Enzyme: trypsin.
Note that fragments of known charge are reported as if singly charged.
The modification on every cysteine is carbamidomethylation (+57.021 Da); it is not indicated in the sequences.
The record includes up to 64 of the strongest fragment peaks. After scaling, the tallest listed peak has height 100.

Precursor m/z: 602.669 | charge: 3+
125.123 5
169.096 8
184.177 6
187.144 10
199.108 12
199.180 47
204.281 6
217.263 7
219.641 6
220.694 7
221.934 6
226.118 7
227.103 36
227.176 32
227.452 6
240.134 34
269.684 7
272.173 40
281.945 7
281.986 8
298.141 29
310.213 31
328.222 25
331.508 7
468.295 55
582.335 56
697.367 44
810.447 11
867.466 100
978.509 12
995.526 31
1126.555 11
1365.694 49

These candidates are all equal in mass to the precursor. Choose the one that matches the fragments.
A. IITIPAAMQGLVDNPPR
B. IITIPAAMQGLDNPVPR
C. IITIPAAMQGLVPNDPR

It's B: IITIPAAMQGLDNPVPR.

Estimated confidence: 0.99
Fragment matches:
- internal-PA, 169.096
- a(2), 199.180
- b(2), 227.176
- internal-PAA, 240.134
- y(2), 272.173
- b(3)-H2O, 310.213
- b(3), 328.222
- y(4), 468.295
- y(5), 582.335
- y(6), 697.367
- y(7), 810.447
- y(8), 867.466
- y(9)-NH3, 978.509
- y(9), 995.526
- y(10), 1126.555
- y(13), 1365.694